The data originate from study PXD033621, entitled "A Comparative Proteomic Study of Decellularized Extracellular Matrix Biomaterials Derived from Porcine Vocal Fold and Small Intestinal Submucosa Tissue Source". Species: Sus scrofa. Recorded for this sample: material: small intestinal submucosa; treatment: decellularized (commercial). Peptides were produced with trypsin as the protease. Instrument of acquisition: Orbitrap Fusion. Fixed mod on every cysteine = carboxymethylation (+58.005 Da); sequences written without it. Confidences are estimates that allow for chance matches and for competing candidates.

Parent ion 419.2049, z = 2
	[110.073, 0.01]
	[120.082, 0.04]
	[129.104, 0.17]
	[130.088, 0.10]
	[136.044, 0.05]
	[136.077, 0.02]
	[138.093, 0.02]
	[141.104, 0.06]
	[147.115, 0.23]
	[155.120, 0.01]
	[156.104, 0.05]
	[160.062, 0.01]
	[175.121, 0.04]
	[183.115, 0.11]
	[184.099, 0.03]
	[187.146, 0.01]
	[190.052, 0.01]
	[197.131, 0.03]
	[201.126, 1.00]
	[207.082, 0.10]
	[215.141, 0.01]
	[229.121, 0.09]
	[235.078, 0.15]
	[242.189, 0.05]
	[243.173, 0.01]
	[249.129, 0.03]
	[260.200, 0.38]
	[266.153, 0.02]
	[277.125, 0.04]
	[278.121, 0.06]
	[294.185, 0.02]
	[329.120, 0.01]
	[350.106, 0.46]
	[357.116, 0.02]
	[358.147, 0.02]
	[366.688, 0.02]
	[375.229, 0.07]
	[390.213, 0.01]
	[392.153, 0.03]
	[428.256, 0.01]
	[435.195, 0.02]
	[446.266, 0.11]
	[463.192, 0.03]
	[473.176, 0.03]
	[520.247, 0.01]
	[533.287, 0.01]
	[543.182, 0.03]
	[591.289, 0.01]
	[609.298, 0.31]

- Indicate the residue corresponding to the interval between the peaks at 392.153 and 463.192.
  Gap of 71.039 observed, consistent with residue mass 71.037 for alanine (A).

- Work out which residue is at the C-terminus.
  K, lysine.

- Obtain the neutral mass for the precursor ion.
  First m/z − 1.00728, then × 2: 836.395 Da.

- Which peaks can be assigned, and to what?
  147.115 y1; 260.200 y2; 375.229 y3; 446.266 y4; 609.298 y5; 229.121 b2; 392.153 b3; 463.192 b4; 129.104 y1-18; 130.088 y1-17; 242.189 y2-18; 243.173 y2-17; 428.256 y4-18; 591.289 y5-18; 201.126 a2; 435.195 a4; 207.082 internal-M[Dioxidation]A-28; 235.078 internal-M[Dioxidation]A; 249.129 internal-LM[Dioxidation]-28; 277.125 internal-LM[Dioxidation]; 350.106 internal-M[Dioxidation]AD

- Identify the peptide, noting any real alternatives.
  DLM[Dioxidation]ADLK
Est. probability: 90%

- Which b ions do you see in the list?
  b2, b3 and b4.

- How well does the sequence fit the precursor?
  Error in ppm: +0.3 (calculated m/z 419.2048).

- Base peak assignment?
  The peak at m/z 201.126 is assigned to a2, which represents the first 2 residues (DL), charge 1+, minus CO.

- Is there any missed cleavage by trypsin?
  There are none.